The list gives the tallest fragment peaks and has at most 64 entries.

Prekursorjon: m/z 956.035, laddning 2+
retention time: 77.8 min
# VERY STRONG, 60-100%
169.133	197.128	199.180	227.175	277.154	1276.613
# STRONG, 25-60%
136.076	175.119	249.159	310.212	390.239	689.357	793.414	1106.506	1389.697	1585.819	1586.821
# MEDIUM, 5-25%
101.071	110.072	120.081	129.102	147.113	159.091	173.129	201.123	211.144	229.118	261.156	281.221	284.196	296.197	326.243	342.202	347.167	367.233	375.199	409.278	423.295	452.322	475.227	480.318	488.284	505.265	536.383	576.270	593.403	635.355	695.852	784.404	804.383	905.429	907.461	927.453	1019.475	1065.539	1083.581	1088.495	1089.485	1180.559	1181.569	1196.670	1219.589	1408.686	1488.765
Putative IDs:
- LLVPVLGLSNTDLTQGDR	0.99
PTMs: none; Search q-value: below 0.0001; Protein: DNA-directed RNA polymerase I subunit RPA1 (RpI1, P91875); Order not fixed by the main ion series: G16-D17
Labelled peaks: b2+ at 227.175, int(VP) at 197.128, y12+ at 1276.613, int(VP-CO) at 169.133, a2+ at 199.180, y10+ at 1106.506, y13+ at 1389.697, y15+ iso1 at 1586.821, int(LVP) at 310.212, y15+ at 1585.819, y6+ at 689.357, y15++ at 793.414, y1+ at 175.119, y9+ at 1019.475, int(PVLG) at 367.233, y11+ at 1219.589, y8+ at 905.429, b4+ at 423.295, int(PVLGL) at 480.318, y7+ at 804.383, y5+ at 576.270, int(LS) at 201.123, int(DL) at 229.118, y3+ at 347.167, imm(Q) at 101.071, int(LS-CO) at 173.129, y14+ at 1488.765, int(VPV) at 296.197, y4+ at 475.227, b3+ at 326.243, y15-H2O++ at 784.404, y10-NH3+ at 1089.485, int(LGL) at 284.196, int(LVPV) at 409.278, y10-H2O+ at 1088.495

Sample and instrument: The sample originates from Drosophila melanogaster. The digesting enzyme was trypsin. How were the spectra acquired? On Q Exactive, using HCD.